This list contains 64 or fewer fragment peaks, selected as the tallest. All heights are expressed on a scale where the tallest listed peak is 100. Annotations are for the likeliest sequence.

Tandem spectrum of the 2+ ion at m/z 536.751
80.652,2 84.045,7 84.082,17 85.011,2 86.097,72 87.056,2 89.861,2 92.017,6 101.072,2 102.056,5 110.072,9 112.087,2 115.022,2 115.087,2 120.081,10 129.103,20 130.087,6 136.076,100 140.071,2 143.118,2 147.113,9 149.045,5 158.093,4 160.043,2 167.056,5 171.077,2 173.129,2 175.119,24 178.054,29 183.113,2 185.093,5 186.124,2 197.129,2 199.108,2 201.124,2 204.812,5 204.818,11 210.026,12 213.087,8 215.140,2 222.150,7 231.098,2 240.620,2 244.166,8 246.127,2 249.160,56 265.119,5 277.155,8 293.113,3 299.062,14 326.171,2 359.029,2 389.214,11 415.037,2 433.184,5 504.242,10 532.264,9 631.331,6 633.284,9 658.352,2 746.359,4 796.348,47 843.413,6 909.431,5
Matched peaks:
- y1, 175.12
- y3, 389.21
- y4, 504.24
- y5, 633.28
- y6, 796.35
- y7, 909.43
- b2, 277.16
- y1-NH3, 158.09
- a2, 249.16
- int YE-CO, 265.12
- int YE, 293.11
- E-H2O immonium, 84.05
- L/I immonium, 86.10
- E immonium, 102.06
- R-NH3 immonium, 112.09
- Y immonium, 136.08
Putative peptide: YIYEDVDR, 99%
Modifications: none | Elemental formula: C48H69N11O17 | Matched intensity: 58% | Backbone bonds with an ion: 6 of 7 | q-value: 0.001 | Observed mass: 1071.487 Da | Residues whose order the peaks leave open: V6-D7

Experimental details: Protease used: trypsin. Data acquired on Q Exactive.